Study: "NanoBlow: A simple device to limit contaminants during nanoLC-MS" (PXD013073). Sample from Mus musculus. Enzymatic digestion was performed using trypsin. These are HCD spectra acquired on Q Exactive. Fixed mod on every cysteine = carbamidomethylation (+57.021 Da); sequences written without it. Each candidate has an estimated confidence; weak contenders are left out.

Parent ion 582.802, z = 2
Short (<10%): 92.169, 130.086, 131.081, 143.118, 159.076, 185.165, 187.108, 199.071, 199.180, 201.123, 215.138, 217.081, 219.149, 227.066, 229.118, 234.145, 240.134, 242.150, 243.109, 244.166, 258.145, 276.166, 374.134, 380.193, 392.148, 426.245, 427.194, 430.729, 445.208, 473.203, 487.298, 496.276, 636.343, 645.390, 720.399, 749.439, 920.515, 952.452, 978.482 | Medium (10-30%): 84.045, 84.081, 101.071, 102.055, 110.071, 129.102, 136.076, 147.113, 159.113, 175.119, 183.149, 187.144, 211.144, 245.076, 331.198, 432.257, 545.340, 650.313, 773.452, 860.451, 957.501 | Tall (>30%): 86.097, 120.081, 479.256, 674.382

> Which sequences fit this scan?
EDFVELGVTR
Reliability: very strong

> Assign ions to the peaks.
immonium E-H2O 84.045; immonium L/I 86.097; a1 102.055; immonium F 120.081; y1 175.119; a2 217.081; b2-H2O 227.066; internal GVT-H2O 240.134; b2 245.076; internal GVT 258.145; y2 276.166; b3-H2O 374.134; b3 392.148; y4 432.257; b4-H2O 473.203; y5 545.340; y6 674.382; y7 773.452; y8 920.515

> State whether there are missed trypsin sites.
No missed cleavages.

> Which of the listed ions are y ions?
y1, y2, y4, y5, y6, y7 and y8.

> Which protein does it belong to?
SH3 and multiple ankyrin repeat domains protein 3 (Shank3, Q4ACU6), residues 1704 to 1713.

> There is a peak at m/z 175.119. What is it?
The ion at m/z 175.119 is y1, corresponding to the last residue (R), charge 1+.